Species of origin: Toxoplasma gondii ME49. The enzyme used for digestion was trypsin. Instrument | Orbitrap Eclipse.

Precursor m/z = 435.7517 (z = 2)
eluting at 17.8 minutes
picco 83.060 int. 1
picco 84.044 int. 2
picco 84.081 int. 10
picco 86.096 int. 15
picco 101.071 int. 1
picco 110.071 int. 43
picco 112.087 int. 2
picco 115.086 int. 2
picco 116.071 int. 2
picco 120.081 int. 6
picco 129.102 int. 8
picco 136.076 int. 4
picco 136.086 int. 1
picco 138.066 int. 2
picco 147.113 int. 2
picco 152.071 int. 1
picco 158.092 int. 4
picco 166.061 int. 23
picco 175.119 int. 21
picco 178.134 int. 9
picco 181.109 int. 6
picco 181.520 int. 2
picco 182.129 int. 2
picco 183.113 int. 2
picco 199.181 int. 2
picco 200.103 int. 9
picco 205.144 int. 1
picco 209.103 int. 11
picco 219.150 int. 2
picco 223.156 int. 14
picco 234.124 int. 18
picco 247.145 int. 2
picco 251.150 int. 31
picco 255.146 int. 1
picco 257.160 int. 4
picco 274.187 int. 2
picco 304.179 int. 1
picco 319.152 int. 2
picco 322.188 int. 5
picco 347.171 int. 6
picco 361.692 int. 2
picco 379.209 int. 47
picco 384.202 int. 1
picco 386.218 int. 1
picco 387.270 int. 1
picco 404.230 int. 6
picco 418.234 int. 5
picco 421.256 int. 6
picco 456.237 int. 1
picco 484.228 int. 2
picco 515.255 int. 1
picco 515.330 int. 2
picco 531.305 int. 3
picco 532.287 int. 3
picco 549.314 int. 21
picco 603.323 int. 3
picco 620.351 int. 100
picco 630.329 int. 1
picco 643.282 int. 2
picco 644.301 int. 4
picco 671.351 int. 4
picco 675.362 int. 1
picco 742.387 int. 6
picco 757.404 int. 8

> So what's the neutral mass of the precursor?
Evaluating 2 × (m/z − 1.00728) gives 869.489 Da.

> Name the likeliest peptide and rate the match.
LHAQFVR [99%]

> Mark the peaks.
{"y1": 175.119, "y2": 274.187, "y3": 421.256, "y4": 549.314, "y5": 620.351, "y6": 757.404, "y6(2+)": 379.209, "b2": 251.150, "b3": 322.188, "y1-NH3": 158.092, "y2-NH3": 257.160, "y3-NH3": 404.230, "y4-H2O": 531.305, "y4-NH3": 532.287, "y5-NH3": 603.323, "b3-H2O": 304.179, "a2": 223.156, "internal HA-CO": 181.109, "internal AQ": 200.103, "internal HA": 209.103, "internal FV-CO": 219.150, "internal FV": 247.145, "internal AQF": 347.171, "internal HAQF": 484.228, "Q-NH3 immonium": 84.044, "L/I immonium": 86.096, "Q immonium": 101.071, "H immonium": 110.071, "R-NH3 immonium": 112.087, "F immonium": 120.081}

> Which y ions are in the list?
y1, y2, y3, y4, y5 and y6.

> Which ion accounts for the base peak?
Identity of m/z 620.351: y5 - the last 5 residues (AQFVR), charge 1+.